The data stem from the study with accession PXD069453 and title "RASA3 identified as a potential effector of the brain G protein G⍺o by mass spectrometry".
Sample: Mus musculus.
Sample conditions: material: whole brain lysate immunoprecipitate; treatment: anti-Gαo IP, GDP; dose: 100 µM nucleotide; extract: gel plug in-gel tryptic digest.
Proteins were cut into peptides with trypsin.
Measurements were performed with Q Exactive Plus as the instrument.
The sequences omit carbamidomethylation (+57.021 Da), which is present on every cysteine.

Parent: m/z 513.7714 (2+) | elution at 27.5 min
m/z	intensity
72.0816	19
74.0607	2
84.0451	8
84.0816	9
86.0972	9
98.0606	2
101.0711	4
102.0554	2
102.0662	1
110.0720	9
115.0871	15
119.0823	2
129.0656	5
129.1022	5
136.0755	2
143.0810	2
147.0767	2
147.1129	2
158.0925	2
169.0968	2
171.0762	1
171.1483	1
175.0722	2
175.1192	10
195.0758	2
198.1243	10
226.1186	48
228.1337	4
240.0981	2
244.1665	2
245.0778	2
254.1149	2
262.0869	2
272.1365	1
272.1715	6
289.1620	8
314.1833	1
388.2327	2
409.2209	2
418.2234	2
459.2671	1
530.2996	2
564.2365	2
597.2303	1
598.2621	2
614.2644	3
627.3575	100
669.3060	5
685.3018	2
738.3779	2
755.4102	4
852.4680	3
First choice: SSPQPAAAAAR
Est. probability: 99%
Not ruled out: -
PTMs: none; Source protein: RIKEN cDNA B630019K06 gene (B630019K06Rik, Q7TNS5); Precursor neutral mass: 1025.528 Da
Assignments:
72.0816	19	n/a
74.0607	2	n/a
84.0451	8	Q-NH3 immonium
84.0816	9	n/a
86.0972	9	n/a
98.0606	2	n/a
101.0711	4	Q immonium
102.0554	2	n/a
102.0662	1	n/a
110.0720	9	n/a
115.0871	15	n/a
119.0823	2	n/a
129.0656	5	n/a
129.1022	5	n/a
136.0755	2	n/a
143.0810	2	n/a
147.0767	2	a2
147.1129	2	n/a
158.0925	2	y1-NH3
169.0968	2	n/a
171.0762	1	n/a
171.1483	1	n/a
175.0722	2	b2
175.1192	10	y1
195.0758	2	n/a
198.1243	10	n/a
226.1186	48	n/a
228.1337	4	n/a
240.0981	2	n/a
244.1665	2	n/a
245.0778	2	n/a
254.1149	2	b3-H2O
262.0869	2	n/a
272.1365	1	n/a
272.1715	6	n/a
289.1620	8	n/a
314.1833	1	y7^2+
388.2327	2	y4
409.2209	2	n/a
418.2234	2	y9-NH3^2+
459.2671	1	y5
530.2996	2	y6
564.2365	2	n/a
597.2303	1	n/a
598.2621	2	n/a
614.2644	3	n/a
627.3575	100	y7
669.3060	5	n/a
685.3018	2	n/a
738.3779	2	y8-NH3
755.4102	4	y8
852.4680	3	y9